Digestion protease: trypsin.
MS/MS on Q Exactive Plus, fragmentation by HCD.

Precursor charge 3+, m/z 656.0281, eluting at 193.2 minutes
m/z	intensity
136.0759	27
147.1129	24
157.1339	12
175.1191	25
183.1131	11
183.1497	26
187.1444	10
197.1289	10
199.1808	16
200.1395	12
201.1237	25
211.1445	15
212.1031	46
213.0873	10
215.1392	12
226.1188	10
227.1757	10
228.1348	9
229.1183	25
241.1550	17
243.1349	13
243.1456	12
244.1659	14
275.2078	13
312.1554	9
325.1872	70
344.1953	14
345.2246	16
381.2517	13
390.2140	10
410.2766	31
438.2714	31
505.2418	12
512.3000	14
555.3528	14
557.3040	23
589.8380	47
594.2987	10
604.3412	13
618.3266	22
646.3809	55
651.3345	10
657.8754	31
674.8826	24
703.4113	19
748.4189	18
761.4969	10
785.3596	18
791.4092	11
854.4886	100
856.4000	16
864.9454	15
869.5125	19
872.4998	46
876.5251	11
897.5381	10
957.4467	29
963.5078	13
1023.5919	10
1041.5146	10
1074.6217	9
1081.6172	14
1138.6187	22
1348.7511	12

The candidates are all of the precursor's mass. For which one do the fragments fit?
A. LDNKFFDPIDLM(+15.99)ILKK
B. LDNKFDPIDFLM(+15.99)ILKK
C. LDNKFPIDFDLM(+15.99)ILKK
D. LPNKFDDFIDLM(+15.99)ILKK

Candidate C, LDNKFPIDFDLM(+15.99)ILKK.

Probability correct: 99%
Annotated peaks: 147.1129 [y1], 201.1237 [a2], 229.1183 [b2], 275.2078 [y2], 381.2517 [y6²⁺], 390.2140 [int NKF], 505.2418 [int DNKF], 512.3000 [y8²⁺], 618.3266 [b5], 674.8826 [y11²⁺], 748.4189 [y12²⁺], 761.4969 [y6], 876.5251 [y7], 1023.5919 [y8], 1074.6217 [y9-CH4SO], 1138.6187 [y9], 1348.7511 [y11]